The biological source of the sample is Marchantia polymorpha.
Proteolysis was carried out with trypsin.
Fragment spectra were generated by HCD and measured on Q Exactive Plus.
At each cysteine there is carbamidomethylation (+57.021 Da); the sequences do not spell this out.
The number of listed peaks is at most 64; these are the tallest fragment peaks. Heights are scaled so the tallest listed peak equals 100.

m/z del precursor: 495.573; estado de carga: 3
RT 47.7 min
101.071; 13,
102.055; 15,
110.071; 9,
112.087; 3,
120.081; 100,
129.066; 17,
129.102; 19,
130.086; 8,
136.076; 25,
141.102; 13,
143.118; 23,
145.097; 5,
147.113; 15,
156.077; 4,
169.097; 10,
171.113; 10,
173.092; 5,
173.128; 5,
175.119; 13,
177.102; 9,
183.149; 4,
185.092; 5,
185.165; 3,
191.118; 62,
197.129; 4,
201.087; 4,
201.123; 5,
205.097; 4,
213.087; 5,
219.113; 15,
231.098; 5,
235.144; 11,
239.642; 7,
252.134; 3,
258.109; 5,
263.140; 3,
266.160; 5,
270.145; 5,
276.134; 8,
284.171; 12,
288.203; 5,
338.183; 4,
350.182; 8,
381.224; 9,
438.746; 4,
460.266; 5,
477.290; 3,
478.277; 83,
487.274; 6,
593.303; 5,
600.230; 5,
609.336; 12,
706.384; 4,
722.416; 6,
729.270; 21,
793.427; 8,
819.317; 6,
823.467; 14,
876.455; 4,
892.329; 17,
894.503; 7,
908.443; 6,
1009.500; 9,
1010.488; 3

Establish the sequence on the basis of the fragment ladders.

The precursor ion at m/z 495.573 carries charge 3+, so its neutral mass is 1483.697 Da.

y series | from C-terminus | start H2O + H+ (19.018):
y1 147.113: +128.095 = K
y2 284.171: +137.058 = H
y3 381.224: +97.053 = P
y4 478.277: +97.053 = P
y5 593.303: +115.026 = D
y6 706.384: +113.081 = L/I
y7 793.427: +87.043 = S
y8 908.443: +115.016 = D
y9 1009.500: +101.057 = T
What remains between the final y ion and the whole peptide (MH+)? 475.20 = unidentified residues

b ladder as read from the N-terminus, with a proton (1.007) as the base:
b2 219.113: +218.106 = tentatively A + F, order unknown
b3 276.134: +57.021 = G

b 276.134 plus y 1009.500 differs from the neutral mass plus two protons by 200.08 = tentatively A + E, order unknown

Reading, N- to C-terminus: [218.106 Da]G[200.08 Da]TDSLDPPHK (unresolved stretches are given as masses). I and L are not distinguished.

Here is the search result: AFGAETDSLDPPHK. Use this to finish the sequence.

218.106 Da is AF, whose residues add up to 218.106.
200.08 Da is AE, whose residues add up to 200.080.
Calculated mass 1483.694 Da; observed 1483.697 Da.

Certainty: very high, 99%
Marked peaks:
m/z 147.11: y1
m/z 284.17: y2
m/z 381.22: y3
m/z 191.12: y3++
m/z 478.28: y4
m/z 239.64: y4++
m/z 593.30: y5
m/z 706.38: y6
m/z 793.43: y7
m/z 908.44: y8
m/z 1009.50: y9
m/z 219.11: b2
m/z 276.13: b3
m/z 129.10: y1-H2O
m/z 130.09: y1-NH3
m/z 266.16: y2-H2O
m/z 460.27: y4-H2O
m/z 101.07: internal GA-CO
m/z 129.07: internal GA
m/z 173.09: internal AE-CO
m/z 173.13: internal SL-CO
m/z 177.10: internal FG-CO
m/z 185.09: internal DP-CO
m/z 201.09: internal AE
m/z 201.12: internal SL
m/z 205.10: internal FG
m/z 213.09: internal DP
m/z 231.10: internal ET
m/z 258.11: internal GAE
m/z 102.06: imm(E)
m/z 110.07: imm(H)
m/z 120.08: imm(F)